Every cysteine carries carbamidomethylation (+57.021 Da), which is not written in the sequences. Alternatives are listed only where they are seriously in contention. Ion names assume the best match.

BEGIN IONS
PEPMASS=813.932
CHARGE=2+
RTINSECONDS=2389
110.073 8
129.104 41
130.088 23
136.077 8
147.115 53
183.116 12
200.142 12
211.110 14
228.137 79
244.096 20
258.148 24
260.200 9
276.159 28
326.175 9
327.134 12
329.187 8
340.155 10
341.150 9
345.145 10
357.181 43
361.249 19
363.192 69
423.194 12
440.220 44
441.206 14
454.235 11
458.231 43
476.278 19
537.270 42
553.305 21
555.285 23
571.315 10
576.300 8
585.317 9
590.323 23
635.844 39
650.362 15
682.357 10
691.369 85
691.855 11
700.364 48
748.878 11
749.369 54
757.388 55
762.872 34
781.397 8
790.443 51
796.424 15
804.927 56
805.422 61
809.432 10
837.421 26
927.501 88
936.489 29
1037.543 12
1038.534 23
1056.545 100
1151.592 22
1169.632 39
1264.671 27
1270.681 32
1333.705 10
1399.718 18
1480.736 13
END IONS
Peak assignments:
* 110.07 = imm. H
* 129.10 = y1-H2O
* 130.09 = y1-NH3
* 147.12 = y1
* 200.14 = a2
* 211.11 = b2-NH3
* 228.14 = b2
* 244.10 = NE internal
* 258.15 = y2-H2O
* 276.16 = y2
* 327.13 = NET-H2O internal
* 329.19 = a3
* 340.16 = b3-NH3
* 345.15 = NET internal
* 357.18 = b3
* 363.19 = y3
* 440.22 = b4-H2O
* 441.21 = b4-NH3
* 458.23 = b4
* 476.28 = y4
* 553.31 = b5-H2O
* 571.32 = b5
* 576.30 = b10++
* 585.32 = y10++
* 590.32 = y5
* 635.84 = y11++
* 691.37 = y6
* 691.86 = y12-NH3++
* 700.36 = b6
* 748.88 = y13-NH3++
* 757.39 = y13++
* 790.44 = y7
* 804.93 = p-H2O++
* 805.42 = p-NH3++
* 837.42 = b7
* 927.50 = y8
* 936.49 = b8
* 1037.54 = b9
* 1038.53 = y9-H2O
* 1056.55 = y9
* 1151.59 = b10
* 1169.63 = y10
* 1264.67 = b11
* 1270.68 = y11
* 1399.72 = y12
* 1480.74 = b13
First choice: LNETIEHVTNLSEK 99%
Formula: C69H115N19O26
Theoretical neutral mass: 1625.8261 Da
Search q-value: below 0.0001
Protein match: Valine--tRNA ligase (valS, A0AAW8RCY7)
Protein's organism: Carnobacterium divergens
Precursor neutral mass: 1625.849 Da

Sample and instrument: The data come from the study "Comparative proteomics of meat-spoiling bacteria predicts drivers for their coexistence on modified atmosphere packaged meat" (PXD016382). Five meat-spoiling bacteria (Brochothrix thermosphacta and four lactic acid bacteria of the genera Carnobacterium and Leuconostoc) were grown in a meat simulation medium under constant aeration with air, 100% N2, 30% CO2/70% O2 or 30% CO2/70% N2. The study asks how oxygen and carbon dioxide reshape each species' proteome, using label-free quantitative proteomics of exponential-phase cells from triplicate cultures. Sample details: material: bacterial cells; medium: meat simulation medium; time: exponential growth phase. The protease here was trypsin. Peptides were fragmented with HCD and the spectra were recorded on Q Exactive HF-X.